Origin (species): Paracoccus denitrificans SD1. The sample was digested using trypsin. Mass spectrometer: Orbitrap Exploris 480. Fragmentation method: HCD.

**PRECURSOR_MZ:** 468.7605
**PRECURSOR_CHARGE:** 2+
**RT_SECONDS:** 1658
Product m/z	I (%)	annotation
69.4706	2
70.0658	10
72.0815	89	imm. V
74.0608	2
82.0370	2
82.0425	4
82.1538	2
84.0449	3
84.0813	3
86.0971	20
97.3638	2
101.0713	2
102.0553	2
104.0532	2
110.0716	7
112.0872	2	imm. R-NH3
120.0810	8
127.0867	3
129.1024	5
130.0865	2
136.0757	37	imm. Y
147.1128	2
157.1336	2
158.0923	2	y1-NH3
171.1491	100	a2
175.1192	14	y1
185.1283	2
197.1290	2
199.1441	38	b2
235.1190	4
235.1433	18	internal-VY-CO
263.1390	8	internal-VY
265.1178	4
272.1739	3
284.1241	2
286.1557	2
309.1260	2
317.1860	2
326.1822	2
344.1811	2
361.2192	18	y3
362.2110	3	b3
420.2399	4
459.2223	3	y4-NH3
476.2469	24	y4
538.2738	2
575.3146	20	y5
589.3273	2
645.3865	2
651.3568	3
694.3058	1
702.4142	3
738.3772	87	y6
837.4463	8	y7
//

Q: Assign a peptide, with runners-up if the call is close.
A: VVYVDSVR
Posterior probability: 0.99